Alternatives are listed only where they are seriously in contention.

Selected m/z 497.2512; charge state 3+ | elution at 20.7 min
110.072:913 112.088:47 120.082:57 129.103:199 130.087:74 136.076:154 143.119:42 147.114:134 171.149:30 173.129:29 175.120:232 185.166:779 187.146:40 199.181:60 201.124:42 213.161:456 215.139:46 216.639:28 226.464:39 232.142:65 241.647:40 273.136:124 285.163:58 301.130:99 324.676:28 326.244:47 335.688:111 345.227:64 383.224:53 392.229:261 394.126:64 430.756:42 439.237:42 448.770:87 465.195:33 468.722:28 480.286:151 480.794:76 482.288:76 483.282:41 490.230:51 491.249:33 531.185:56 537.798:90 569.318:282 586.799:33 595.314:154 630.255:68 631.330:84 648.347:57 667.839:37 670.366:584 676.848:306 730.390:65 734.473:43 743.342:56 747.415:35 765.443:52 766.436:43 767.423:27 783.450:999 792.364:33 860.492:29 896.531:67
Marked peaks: Imm-H (110.072), Imm-R-NH3 (112.088), Imm-Y (136.076), y1+ (175.120), y3++ (216.639), a2+ (273.136), b2+ (301.130), y5++ (324.676), YDD internal (394.126), y7++ (430.756), y8++ (480.286), precursor-H2O+++ (491.249), b4+ (531.185), y9++ (537.798), y10-NH3++ (586.799), y10++ (595.314), b5+ (630.255), y5+ (648.347), y11-H2O++ (667.839), y11++ (676.848), y6-NH3+ (730.390), b6+ (743.342), y6+ (747.415), y7+ (860.492)
Possible peptides: {"HYDDVLVSETRR": "99%"}
Formula: C63H100N20O22
Mass error: -0.2 ppm
Share of listed intensity explained: 35%
Cleavages seen: 9 of 11
Measured neutral mass: 1488.732 Da

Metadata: Peptides were produced with trypsin as the protease. Peptide fragmentation: HCD.